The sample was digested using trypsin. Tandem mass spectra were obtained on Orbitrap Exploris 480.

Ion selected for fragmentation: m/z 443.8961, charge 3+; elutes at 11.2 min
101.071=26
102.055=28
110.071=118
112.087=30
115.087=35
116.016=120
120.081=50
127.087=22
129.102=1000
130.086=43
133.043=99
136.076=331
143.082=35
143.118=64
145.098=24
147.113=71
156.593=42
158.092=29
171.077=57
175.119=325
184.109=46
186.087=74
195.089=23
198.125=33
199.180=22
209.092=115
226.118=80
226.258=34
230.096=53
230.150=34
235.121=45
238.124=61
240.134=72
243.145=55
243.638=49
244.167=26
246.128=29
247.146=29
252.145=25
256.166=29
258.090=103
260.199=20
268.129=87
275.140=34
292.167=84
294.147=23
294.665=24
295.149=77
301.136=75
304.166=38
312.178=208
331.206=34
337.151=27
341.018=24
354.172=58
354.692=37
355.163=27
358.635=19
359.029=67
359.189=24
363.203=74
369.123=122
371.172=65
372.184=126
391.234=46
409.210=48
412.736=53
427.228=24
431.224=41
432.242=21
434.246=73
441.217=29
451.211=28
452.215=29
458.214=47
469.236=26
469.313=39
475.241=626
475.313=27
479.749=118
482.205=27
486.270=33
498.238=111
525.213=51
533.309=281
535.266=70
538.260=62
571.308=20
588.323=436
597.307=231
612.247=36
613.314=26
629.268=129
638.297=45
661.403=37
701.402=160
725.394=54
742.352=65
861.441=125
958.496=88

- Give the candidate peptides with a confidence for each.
  NKEPC(+57.02)LLYHR
Reliability: very strong, 98%

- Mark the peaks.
  y3 (475.241); y4 (588.323); immonium Y (136.076); y1 (175.119); y2 (312.178); y5 (701.402); b5 (629.268); b3 (372.184); y6 (861.441); immonium H (110.071); y7 2+ (479.749); internal PC(+57.02) (258.090); immonium C(cam) (133.043); y7 (958.496); b2-NH3 (226.118); y2-NH3 (295.149); y8-H2O 2+ (535.266); internal PC(+57.02)L (371.172); b6 (742.352); y3 2+ (238.124); b3-H2O (354.172); b2 (243.145); internal PC(+57.02)-CO (230.096); y3-NH3 (458.214); b4 2+ (235.121); y2 2+ (156.593); y6 2+ (431.224); b5-NH3 (612.247); immonium R-NH3 (112.087); b4-NH3 (452.215); y1-NH3 (158.092); immonium E (102.055); b3-NH3 (355.163); b4 (469.236); y4 2+ (294.665)
Looks chimeric with: YKVGFM(+15.99)K (2+, m/z 444.74): y1 (147.113); b2 (292.167); y2 (294.147); b3 (391.234); y3 (441.217); y4 (498.238); y5 (597.307)